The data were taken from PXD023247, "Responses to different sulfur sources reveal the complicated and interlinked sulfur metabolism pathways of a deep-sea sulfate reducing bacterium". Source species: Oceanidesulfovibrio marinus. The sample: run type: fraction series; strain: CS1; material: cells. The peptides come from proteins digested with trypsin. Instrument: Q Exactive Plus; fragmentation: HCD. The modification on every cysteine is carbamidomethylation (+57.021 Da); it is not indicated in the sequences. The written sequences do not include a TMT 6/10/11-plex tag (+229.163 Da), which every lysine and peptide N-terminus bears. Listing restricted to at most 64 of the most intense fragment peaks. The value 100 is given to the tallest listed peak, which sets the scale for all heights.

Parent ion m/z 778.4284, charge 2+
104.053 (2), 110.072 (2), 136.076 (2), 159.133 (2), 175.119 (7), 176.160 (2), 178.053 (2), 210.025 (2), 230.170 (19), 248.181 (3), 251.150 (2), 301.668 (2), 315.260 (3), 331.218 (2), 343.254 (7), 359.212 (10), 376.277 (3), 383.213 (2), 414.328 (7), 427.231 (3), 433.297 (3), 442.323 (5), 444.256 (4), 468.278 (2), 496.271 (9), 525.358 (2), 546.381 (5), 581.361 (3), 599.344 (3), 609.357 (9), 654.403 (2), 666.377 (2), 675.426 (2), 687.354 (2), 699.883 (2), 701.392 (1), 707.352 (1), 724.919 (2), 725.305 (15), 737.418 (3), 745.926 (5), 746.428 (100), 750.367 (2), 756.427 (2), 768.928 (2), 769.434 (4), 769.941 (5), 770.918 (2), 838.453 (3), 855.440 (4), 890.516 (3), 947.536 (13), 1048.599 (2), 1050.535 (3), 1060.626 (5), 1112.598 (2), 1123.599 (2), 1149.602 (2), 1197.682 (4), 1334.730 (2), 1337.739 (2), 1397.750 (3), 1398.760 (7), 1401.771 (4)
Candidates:
  LVM[+15.9949]EHTGVPTAR (confidence 90%)
Mods: oxidation on M3
Chemical formula: C64[13C]4H115N18[15N]O20S
Calculated monoisotopic mass: 1554.8391 Da
Precursor mass error: +2.0 ppm
Matched intensity: 51%
Cleavages seen: 6 of 11
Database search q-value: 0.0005
Observed mass: 1554.842 Da
Assigned peaks: 175.119: y1, 444.256: y4, 701.392: y7, 838.453: y8, 343.254: b1, 442.323: b2, 1112.598: b8, 427.231: y4-NH3, 1050.535: y10-CH4SO, 1149.602: y11-CH4SO, 525.358: b3-CH4SO, 654.403: b4-CH4SO, 1048.599: b8-CH4SO, 315.260: a1, 414.328: a2, 746.428: precursor-CH4SO 2+, 104.053: imm M, 110.072: imm H, 230.170: intact tag
Another precursor seems to contribute: EHIGGGTELGK, charge 2, m/z 778.45; its peaks: 376.277: y1, 433.297: y2, 496.271: b2, 546.381: y3, 609.357: b3, 666.377: b4, 675.426: y4, 890.516: y7, 947.536: y8, 1060.626: y9, 1123.599: b9, 1197.682: y10